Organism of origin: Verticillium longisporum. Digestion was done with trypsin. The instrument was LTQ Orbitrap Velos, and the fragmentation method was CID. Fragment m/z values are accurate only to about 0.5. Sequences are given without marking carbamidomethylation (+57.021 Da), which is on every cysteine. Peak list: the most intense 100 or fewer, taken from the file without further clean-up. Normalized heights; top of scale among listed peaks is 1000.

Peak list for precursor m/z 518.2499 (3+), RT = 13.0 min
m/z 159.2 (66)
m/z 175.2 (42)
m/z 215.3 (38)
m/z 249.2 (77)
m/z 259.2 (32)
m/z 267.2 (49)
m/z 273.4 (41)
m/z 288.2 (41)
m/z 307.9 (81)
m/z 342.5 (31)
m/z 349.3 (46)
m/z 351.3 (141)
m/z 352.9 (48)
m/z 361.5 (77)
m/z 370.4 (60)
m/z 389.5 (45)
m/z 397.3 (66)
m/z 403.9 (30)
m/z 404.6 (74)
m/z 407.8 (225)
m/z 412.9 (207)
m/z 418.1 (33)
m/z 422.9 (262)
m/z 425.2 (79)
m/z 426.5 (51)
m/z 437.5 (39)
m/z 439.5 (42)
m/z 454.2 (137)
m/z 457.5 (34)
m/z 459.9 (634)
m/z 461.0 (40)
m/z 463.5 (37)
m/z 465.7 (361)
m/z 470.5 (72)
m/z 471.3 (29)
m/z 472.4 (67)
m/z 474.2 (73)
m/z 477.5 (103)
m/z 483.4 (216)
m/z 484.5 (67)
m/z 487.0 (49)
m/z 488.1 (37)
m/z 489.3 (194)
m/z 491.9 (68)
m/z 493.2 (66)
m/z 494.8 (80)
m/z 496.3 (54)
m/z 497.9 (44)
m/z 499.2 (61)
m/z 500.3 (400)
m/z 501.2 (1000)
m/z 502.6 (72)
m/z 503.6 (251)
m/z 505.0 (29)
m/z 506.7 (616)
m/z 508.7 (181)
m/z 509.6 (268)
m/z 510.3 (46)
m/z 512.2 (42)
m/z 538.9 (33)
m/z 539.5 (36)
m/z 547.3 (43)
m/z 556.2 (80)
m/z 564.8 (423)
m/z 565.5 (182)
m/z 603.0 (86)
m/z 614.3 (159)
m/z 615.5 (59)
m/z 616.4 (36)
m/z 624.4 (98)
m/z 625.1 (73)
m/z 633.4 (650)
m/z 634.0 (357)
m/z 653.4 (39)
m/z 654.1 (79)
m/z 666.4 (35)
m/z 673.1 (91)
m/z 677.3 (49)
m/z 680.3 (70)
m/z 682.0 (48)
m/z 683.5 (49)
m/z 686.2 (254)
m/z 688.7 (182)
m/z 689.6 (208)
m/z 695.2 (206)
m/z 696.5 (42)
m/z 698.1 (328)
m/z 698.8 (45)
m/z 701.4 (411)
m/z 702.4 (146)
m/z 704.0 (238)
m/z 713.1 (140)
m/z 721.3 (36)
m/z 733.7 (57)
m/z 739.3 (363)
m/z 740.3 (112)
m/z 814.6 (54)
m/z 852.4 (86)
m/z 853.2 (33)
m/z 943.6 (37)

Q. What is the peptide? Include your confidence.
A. SAEHGQEISHQTTK
Match confidence: confident

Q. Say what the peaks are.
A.
- y3, 349.3
- y5, 614.3
- y5++, 307.9
- y6, 701.4
- y6++, 351.3
- y7++, 407.8
- y10++, 564.8
- y11++, 633.4
- y11+++, 422.9
- y12++, 698.1
- y12+++, 465.7
- y13+++, 489.3
- b2, 159.2
- b3, 288.2
- b4, 425.2
- b7, 739.3
- b8, 852.4
- b11++, 603.0
- b13++, 704.0
- y11-H2O++, 624.4
- a5, 454.2
- y6 iso1, 702.4
- b7 iso1, 740.3

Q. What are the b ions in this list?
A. b2, b3, b4, b7, b8, b11 and b13.

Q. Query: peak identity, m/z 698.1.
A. Ion: y12++. m/z: 698.1. Corresponds to the last 12 residues (EHGQEISHQTTK), charge 2+.